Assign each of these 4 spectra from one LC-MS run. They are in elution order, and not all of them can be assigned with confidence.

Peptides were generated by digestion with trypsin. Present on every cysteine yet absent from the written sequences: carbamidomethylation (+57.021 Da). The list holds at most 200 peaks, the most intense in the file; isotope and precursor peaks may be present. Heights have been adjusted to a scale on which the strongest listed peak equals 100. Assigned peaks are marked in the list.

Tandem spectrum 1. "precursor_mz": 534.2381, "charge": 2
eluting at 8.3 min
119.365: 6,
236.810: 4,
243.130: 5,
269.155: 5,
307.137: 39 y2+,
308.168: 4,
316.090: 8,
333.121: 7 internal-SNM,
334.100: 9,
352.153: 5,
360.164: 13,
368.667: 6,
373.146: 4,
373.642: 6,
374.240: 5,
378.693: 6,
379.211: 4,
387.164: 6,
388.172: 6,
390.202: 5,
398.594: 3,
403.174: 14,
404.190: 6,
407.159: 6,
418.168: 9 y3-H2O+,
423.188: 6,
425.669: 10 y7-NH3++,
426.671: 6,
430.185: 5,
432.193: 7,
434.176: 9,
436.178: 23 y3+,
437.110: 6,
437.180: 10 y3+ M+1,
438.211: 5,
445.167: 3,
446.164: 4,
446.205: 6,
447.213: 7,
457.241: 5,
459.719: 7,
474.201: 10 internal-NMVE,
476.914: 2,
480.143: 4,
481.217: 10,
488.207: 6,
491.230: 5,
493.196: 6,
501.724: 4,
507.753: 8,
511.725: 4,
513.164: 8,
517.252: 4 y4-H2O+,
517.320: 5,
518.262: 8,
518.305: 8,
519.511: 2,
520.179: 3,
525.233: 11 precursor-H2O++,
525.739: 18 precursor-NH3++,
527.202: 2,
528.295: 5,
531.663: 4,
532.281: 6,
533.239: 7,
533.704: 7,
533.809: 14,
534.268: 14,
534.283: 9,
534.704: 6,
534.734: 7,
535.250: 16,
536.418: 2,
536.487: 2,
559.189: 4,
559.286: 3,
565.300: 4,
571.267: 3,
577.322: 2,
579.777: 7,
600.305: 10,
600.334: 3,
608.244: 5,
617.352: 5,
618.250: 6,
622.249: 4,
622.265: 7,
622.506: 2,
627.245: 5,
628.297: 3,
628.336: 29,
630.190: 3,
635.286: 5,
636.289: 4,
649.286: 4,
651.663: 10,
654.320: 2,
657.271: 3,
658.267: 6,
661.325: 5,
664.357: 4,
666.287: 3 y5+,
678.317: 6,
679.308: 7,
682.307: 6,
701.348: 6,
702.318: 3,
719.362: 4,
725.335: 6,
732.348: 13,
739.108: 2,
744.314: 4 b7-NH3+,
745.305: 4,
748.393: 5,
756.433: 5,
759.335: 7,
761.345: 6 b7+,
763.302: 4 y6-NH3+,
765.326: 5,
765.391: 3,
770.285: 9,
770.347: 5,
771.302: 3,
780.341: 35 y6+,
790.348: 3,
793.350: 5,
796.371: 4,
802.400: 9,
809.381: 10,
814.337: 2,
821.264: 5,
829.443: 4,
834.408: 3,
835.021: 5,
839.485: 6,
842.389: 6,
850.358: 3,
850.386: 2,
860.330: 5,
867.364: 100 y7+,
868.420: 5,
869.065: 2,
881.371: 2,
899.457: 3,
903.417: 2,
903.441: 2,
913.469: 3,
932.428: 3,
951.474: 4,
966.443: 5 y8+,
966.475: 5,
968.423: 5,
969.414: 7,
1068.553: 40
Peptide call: TVSNMVECK, 0.45; else something else, 0.55

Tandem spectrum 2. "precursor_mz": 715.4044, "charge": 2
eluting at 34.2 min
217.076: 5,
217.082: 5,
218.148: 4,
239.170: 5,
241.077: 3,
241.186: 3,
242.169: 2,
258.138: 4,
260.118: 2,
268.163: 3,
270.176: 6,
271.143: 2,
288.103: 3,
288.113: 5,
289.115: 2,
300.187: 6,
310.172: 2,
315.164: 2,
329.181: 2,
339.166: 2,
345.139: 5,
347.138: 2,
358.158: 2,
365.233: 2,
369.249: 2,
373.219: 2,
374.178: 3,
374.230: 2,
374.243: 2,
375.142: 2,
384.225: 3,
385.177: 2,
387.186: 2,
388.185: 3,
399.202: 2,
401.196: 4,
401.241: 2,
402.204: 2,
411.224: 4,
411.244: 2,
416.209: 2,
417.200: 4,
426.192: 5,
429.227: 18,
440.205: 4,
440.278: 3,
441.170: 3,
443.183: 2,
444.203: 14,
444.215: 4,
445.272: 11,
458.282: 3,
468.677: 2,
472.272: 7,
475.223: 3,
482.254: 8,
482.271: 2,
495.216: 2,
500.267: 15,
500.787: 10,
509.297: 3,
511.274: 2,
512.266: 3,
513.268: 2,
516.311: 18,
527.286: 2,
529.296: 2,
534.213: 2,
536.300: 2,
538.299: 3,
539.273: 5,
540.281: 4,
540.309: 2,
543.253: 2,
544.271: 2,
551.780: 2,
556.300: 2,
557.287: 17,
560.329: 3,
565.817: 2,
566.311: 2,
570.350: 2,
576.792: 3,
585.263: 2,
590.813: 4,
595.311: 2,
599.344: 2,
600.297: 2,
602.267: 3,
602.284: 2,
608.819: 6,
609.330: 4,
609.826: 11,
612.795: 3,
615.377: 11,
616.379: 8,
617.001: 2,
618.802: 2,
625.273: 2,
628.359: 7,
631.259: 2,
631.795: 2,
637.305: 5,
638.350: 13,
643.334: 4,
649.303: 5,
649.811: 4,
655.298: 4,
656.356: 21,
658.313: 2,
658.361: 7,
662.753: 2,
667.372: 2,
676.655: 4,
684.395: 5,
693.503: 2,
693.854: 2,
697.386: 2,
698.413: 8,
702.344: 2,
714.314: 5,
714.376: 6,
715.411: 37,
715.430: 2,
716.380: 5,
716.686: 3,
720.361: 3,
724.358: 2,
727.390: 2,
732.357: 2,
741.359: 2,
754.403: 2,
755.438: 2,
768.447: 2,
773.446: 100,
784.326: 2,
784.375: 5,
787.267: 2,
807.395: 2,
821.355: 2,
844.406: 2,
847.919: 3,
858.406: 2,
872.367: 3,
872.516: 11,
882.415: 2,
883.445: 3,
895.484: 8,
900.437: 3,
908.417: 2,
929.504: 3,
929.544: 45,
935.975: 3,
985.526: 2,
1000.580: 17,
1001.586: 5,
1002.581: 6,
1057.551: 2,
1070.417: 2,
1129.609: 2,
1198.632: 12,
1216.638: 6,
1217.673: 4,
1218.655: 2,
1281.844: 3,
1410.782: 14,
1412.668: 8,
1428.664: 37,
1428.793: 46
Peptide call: no confident match

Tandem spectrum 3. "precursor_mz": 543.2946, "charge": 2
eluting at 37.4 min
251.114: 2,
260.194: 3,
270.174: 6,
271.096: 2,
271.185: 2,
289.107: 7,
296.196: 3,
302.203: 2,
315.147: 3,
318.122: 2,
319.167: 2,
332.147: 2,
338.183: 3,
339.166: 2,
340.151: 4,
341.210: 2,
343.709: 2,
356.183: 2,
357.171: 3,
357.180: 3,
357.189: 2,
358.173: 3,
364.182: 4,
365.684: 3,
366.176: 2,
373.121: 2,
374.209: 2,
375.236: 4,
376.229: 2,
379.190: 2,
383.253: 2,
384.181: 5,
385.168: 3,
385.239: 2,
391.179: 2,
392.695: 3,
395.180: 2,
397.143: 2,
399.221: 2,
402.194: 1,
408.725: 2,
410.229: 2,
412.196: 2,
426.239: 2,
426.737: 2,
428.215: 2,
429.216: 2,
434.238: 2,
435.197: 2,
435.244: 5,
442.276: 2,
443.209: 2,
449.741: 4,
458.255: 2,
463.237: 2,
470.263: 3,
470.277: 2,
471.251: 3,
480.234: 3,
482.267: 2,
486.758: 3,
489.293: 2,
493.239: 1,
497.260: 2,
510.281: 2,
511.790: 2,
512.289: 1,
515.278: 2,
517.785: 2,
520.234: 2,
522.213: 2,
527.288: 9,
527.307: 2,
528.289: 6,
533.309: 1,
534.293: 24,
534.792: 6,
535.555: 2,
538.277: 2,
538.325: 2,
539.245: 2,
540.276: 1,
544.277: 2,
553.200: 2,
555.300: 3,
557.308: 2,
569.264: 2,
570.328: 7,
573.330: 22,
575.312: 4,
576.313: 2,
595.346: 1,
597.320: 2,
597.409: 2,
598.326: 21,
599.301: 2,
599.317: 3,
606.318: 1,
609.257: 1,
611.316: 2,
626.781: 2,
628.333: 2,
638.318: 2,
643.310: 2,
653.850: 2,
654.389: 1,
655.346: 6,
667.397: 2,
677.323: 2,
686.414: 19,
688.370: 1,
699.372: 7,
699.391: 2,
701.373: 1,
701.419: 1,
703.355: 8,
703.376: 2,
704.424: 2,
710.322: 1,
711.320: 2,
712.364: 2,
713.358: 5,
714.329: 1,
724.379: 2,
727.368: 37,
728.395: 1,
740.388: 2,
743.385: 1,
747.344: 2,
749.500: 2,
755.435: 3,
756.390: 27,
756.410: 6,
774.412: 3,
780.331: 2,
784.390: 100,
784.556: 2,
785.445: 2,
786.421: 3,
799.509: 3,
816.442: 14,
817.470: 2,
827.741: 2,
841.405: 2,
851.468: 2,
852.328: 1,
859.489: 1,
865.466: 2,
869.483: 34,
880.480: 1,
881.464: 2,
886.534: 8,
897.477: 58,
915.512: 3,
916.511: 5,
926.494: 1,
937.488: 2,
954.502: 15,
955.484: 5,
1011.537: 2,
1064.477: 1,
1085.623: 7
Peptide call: unknown

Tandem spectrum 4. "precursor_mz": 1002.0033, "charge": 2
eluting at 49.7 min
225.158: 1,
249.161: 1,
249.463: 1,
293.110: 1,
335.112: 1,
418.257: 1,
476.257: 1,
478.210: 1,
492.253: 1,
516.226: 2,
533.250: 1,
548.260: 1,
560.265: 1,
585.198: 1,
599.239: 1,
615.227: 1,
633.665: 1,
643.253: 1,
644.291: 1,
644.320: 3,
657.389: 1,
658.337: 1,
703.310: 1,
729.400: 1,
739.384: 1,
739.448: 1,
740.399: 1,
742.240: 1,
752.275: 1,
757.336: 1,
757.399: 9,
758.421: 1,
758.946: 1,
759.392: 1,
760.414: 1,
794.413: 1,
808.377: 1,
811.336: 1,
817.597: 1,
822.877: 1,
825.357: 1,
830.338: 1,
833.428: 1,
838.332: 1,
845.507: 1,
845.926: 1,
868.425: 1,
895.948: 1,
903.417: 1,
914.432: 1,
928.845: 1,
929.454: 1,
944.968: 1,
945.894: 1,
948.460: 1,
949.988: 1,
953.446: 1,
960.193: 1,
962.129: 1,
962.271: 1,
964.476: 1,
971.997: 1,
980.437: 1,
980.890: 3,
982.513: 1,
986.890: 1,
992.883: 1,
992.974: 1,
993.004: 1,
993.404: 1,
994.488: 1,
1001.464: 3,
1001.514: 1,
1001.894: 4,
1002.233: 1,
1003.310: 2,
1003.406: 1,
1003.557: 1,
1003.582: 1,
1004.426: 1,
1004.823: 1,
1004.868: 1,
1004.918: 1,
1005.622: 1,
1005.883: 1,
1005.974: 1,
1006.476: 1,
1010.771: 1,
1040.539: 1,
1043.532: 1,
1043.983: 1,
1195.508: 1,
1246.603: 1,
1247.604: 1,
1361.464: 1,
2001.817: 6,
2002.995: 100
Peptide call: unidentified